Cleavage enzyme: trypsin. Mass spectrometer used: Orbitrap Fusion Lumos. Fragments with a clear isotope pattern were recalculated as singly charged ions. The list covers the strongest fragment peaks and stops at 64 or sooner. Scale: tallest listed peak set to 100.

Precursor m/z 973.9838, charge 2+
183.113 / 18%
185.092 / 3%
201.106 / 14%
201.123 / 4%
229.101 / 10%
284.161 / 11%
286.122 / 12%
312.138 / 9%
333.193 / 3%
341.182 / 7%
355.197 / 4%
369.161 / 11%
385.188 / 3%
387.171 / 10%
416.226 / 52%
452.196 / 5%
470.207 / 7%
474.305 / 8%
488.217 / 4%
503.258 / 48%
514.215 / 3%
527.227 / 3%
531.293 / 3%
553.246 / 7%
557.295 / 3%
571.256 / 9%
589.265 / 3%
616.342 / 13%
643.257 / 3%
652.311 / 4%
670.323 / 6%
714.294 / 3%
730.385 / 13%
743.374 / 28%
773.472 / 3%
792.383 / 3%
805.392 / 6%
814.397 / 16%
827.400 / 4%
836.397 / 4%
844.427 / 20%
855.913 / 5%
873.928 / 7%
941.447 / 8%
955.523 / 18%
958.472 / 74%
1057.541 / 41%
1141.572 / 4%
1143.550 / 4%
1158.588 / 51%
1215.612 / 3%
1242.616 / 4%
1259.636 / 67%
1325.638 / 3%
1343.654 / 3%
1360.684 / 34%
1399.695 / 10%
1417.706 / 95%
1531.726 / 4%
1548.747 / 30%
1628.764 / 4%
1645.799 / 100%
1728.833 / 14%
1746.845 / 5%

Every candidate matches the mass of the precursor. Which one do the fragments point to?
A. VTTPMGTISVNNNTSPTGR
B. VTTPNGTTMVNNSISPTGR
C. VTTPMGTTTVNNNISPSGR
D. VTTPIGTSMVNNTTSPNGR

Chosen: C (VTTPMGTTTVNNNISPSGR). Matched ions (b and y): 10 for A, 6 for B, 16 for C and 7 for D.

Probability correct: 0.99
Peak annotations:
* 1645.799 = y16
* 1417.706 = y14
* 958.472 = y9
* 1259.636 = y12
* 416.226 = y4
* 1158.588 = y11
* 503.258 = y5
* 1057.541 = y10
* 1360.684 = y13
* 1548.747 = y15
* 844.427 = y8
* 183.113 = b2-18
* 814.397 = y16-18^2
* 1728.833 = y17-18
* 201.106 = internal PM-28
* 616.342 = y6
* 730.385 = y7
* 286.122 = internal PMG
* 284.161 = b3-18
* 1399.695 = y14-18
* 229.101 = internal PM
* 387.171 = internal TPMG
* 941.447 = y9-17
* 873.928 = y17^2
* 670.323 = b7-18
* 1746.845 = y17
* 201.123 = b2
* 827.400 = y8-17
* 488.217 = internal PMGTT
* 1242.616 = y12-17
* 1141.572 = y11-17
* 589.265 = internal PMGTTT
* 1343.654 = y13-17
* 185.092 = internal SP